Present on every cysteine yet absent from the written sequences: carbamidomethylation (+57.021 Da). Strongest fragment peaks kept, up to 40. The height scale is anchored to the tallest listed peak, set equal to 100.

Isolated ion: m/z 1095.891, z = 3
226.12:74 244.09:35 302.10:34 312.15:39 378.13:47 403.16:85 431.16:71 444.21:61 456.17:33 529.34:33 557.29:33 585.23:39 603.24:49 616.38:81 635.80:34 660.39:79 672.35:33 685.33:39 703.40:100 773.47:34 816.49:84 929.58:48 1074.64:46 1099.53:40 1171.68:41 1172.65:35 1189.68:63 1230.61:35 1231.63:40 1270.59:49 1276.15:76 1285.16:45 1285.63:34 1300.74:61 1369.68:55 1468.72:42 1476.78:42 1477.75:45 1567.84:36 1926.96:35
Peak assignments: 244.09: int. GAD, 616.38: y6, 635.80: b12 2+, 685.33: b13 2+, 703.40: y7, 816.49: y8, 1099.53: b10, 1270.59: b12, 1300.74: y12, 1468.72: b14
Call: ATFPEHTIMAGNVVTGEMVEELILSGADIIK
Reliability: 90%
Elemental formula: C145H237N35O47S2; Calculated monoisotopic mass: 3284.6673 Da; Share of listed intensity explained: 28%; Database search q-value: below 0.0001; Protein match: GMP reductase (GMPR, A0ABI7Z2Y3); Observed mass: 3284.651 Da; Order taken from the database: A1-A10, G11-N12, T15-V19, E20-I23, G26-K31

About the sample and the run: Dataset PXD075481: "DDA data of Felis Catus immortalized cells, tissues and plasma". Derived from Felis catus. Recorded for this sample: material: brain tissue; health: healthy. Proteins were digested with trypsin. MS/MS on Q Exactive HF, fragmentation by HCD.